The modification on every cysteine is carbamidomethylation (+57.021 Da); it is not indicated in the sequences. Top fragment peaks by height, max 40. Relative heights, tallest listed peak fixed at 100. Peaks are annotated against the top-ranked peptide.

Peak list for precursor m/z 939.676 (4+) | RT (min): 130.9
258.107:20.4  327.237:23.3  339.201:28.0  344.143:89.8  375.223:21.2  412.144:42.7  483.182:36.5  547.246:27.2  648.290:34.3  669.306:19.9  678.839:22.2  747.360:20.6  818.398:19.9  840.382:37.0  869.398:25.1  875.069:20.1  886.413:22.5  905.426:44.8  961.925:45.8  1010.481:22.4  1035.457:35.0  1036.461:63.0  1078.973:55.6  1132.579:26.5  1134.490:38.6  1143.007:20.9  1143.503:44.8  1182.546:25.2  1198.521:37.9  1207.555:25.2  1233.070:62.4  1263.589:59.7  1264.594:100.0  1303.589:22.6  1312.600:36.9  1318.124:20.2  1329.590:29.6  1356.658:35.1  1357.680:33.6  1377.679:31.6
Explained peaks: 258.107: int EQ, 339.201: int PLQ, 344.143: b3, 375.223: y3, 669.306: b6-H2O, 678.839: y11²⁺, 747.360: y6, 840.382: y13²⁺, 869.398: b8-NH3, 875.069: y21³⁺, 886.413: b8, 961.925: y15²⁺, 1035.457: y16²⁺, 1078.973: y17²⁺, 1134.490: y18-NH3²⁺, 1143.007: y18²⁺, 1143.503: y18²⁺ iso1, 1198.521: y19-NH3²⁺, 1263.589: y20²⁺, 1303.589: y21-NH3²⁺, 1356.658: y11
Possible sequences:
1) DLDLTEQACSPLQQSFNEYCPDIQRQEDEVK, probability 90%
Modified residues: only the fixed ones | Elemental formula: C157H243N43O60S2 | Theoretical neutral mass: 3754.6727 Da | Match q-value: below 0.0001 | Protein: Envoplakin-like (LOC115575925, A0A671U1Y1) | Protein's organism: Sparus aurata | Neutral mass: 3754.675 Da | Order taken from the database: D1-D3, L4-A8, C9-S10, L12-Q13, N17-E18, Y19-C20, P21-R25, Q26-D28, E29-K31

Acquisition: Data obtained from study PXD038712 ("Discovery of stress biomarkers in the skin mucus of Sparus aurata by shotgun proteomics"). Sample species: Sparus aurata. Skin mucus diluted, solubilised with DTT/EDTA buffer, cleaned up with a 2D clean-up kit, SP3 preparation, trypsin/LysC digestion; nanoLC C18 (50 cm) on Q Exactive, positive DDA top-10 HCD. Digestion was done with trypsin. The measurements were made on Q Exactive.